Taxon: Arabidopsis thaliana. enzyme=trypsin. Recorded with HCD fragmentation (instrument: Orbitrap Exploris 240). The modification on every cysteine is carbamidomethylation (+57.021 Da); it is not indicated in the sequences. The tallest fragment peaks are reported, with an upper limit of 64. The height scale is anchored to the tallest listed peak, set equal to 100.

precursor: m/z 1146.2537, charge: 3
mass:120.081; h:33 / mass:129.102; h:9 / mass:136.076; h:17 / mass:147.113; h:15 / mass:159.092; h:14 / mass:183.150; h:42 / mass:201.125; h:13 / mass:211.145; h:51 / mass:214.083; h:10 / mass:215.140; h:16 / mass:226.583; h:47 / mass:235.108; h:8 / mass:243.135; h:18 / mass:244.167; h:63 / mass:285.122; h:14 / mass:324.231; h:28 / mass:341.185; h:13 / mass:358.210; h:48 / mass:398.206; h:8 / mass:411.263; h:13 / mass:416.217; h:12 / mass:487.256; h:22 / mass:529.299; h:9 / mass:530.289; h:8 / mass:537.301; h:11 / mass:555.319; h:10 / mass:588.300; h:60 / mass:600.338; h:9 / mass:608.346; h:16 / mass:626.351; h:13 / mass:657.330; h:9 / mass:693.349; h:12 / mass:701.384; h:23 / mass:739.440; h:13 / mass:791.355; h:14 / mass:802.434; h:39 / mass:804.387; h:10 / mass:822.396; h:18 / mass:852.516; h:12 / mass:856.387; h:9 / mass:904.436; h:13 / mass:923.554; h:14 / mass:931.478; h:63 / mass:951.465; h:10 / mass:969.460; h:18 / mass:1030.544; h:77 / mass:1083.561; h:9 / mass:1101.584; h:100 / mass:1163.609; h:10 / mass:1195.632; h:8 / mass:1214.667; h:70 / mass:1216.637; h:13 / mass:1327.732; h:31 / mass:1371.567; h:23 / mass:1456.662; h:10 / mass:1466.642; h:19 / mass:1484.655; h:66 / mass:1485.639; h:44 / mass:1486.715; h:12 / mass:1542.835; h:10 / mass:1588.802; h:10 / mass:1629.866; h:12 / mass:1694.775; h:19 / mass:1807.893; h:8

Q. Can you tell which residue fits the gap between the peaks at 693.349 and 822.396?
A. Observed difference: 129.047. Matching residue: glutamate (E). Residue mass: 129.043.

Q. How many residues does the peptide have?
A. The peptide has 32 residues.

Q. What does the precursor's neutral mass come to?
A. (m/z − 1.00728) × 3 = 3435.739 Da.

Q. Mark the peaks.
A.
ion	m/z
imm(F)	120.081
y1-H2O	129.102
imm(Y)	136.076
y1	147.113
int(IP-CO)	183.150
int(LS)	201.125
int(IP)	211.145
a2	215.140
b2	243.135
y2	244.167
int(IPI)	324.231
y3-NH3	341.185
y3	358.210
int(PIIS)	411.263
y4	487.256
b5	530.289
int(PIISGS)	555.319
y5	588.300
b6	693.349
y6	701.384
y7	802.434
b7-H2O	804.387
b7	822.396
y8	931.478
b8	969.460
y9	1030.544
y10-H2O	1083.561
y10	1101.584
y11	1214.667
y12	1327.732
b12	1371.567
a13	1456.662
b13-H2O	1466.642
b13	1484.655
y15	1542.835
y30-H2O^2	1588.802
y16	1629.866
b15	1694.775
b16	1807.893

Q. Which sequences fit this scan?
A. ELLSSYEFN(+0.98)GDDIPIISGSALLAVETLTENPK
Probability correct: 0.90

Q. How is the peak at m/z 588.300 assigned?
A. The ion at m/z 588.300 is y5, corresponding to the last 5 residues (TENPK), charge 1+.

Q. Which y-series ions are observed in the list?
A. y1, y2, y3, y4, y5, y6, y7, y8, y9, y10, y11, y12, y15 and y16.

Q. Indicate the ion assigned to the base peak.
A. Peak m/z 1101.584 -> y10: the last 10 residues (AVETLTENPK), charge 1+.

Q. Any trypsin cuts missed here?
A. Missed sites: 0.